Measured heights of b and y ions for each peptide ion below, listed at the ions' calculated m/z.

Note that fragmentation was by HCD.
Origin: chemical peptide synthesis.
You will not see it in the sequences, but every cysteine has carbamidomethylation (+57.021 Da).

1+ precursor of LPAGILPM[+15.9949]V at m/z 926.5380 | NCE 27
211.14|1 = b2
265.12|2 = y2
339.20|12 = b4
362.17|79 = y3
452.29|46 = b5
475.26|25 = y4
565.37|100 = b6
645.36|2 = y6
662.42|3 = b7
716.40|2 = y7
809.46|4 = b8
813.45|5 = y8

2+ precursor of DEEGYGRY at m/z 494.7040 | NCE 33
182.08|10 = y1
245.08|53 = b2
279.64|3 = y4 2+
338.18|4 = y2
374.12|3 = b3
395.20|46 = y3
431.14|2 = b4
558.27|20 = y4
615.29|100 = y5
744.33|88 = y6
873.37|1 = y7

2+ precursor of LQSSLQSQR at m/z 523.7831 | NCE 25
175.12|3 = y1
242.15|53 = b2
303.18|2 = y2
329.18|7 = b3
390.21|9 = y3
403.21|1 = y7 2+
416.21|2 = b4
467.24|11 = y8 2+
518.27|11 = y4
529.30|2 = b5
631.35|6 = y5
657.36|1 = b6
718.38|14 = y6
805.42|100 = y7
933.47|2 = y8

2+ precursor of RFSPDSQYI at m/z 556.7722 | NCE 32
132.10|22 = y1
295.17|27 = y2
302.15|3 = b5 2+
304.18|4 = b2
345.66|4 = b6 2+
391.21|21 = b3
603.29|46 = b5
690.32|21 = b6
818.38|100 = b7
981.44|18 = b8

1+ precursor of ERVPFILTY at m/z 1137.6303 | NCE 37
182.08|3 = y1
283.13|9 = y2
286.15|100 = b2
385.22|22 = b3
396.21|3 = y3
629.34|11 = b5
742.42|8 = b6
753.42|5 = y6
855.51|8 = b7
956.56|13 = b8
1008.59|22 = y8

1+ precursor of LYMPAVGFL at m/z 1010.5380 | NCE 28
277.15|24 = b2
279.17|3 = y2
336.19|2 = y3
408.20|7 = b3
435.26|12 = y4
505.25|2 = b4
506.30|2 = y5
576.29|11 = b5
603.35|100 = y6
675.35|15 = b6
732.37|4 = b7
734.39|16 = y7
879.44|6 = b8

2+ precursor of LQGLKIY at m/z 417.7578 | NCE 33
182.08|100 = y1
242.15|63 = b2
295.17|24 = y2
299.17|62 = b3
361.22|5 = y6 2+
423.26|63 = y3
536.34|8 = y4
540.35|28 = b5
593.37|52 = y5
653.43|13 = b6
721.42|16 = y6

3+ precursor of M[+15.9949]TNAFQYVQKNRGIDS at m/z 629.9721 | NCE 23
249.09|53 = b2
363.13|7 = b3
434.17|13 = b4
590.31|20 = y10 2+
654.34|33 = y11 2+
727.87|53 = y12 2+
763.39|40 = y13 2+
820.41|100 = y14 2+
870.94|27 = y15 2+

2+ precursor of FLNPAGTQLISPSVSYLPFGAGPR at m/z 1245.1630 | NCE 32
175.12|2 = y1
261.16|11 = b2
272.17|2 = y2
329.19|7 = y3
375.20|12 = b3
457.25|6 = y5
472.26|5 = b4
543.29|4 = b5
600.31|5 = b6
604.32|2 = y6
701.37|57 = y7
814.46|10 = y8
829.42|12 = b8
942.50|11 = b9
977.52|6 = y9
1055.59|5 = b10
1058.07|6 = y21 2+
1064.55|22 = y10
1142.62|3 = b11
1163.62|5 = y11
1250.65|6 = y12
1347.71|83 = y13
1434.74|100 = y14
1547.82|40 = y15
1660.91|17 = y16
1788.95|8 = b17
1890.01|4 = y18
1947.03|7 = y19

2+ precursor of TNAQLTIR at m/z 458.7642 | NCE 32
175.12|23 = y1
216.10|60 = b2
287.14|37 = b3
288.20|9 = y2
389.25|41 = y3
415.19|2 = b4
502.33|80 = y4
630.39|52 = y5
701.43|100 = y6
815.47|11 = y7

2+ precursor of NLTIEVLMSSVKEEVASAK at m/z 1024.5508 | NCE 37
147.11|22 = y1
218.15|10 = y2
228.13|100 = b2
305.18|23 = y3
329.18|56 = b3
376.22|16 = y4
475.29|19 = y5
571.31|28 = b5
604.33|12 = y6
670.38|17 = b6
733.37|15 = y7
861.47|33 = y8
960.54|17 = y9
1047.57|17 = y10
1134.60|31 = y11
1265.64|35 = y12
1378.72|21 = y13

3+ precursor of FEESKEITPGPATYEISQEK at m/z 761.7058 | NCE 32
147.11|44 = y1
276.16|19 = y2
277.12|66 = b2
404.21|15 = y3
491.25|65 = y4
583.29|50 = y10 2+
604.33|67 = y5
660.33|48 = y12 2+
733.37|69 = y6
750.33|38 = b6
863.41|29 = b7
896.44|100 = y7
939.48|13 = y17 2+
964.46|90 = b8
997.48|100 = y8
1068.52|43 = y9
1118.54|28 = b10
1165.57|18 = y10
1222.59|31 = y11
1319.65|42 = y12

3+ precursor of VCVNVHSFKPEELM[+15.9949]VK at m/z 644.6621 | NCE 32
147.11|24 = y1
246.18|12 = y2
260.11|100 = b2
359.17|7 = b3
393.22|9 = y3
431.22|36 = y7 2+
473.22|16 = b4
495.27|7 = y8 2+
506.30|11 = y4
572.29|6 = b5
612.32|33 = y10 2+
635.34|11 = y5
680.85|29 = y11 2+
709.35|4 = b6
730.38|13 = y12 2+
764.39|13 = y6
770.38|4 = b13 2+
787.41|38 = y13 2+
836.94|74 = y14 2+
843.90|4 = b14 2+
861.44|69 = y7
916.96|50 = y15 2+
943.45|6 = b8
989.53|11 = y8
1136.60|8 = y9
1223.63|15 = y10
1360.69|6 = y11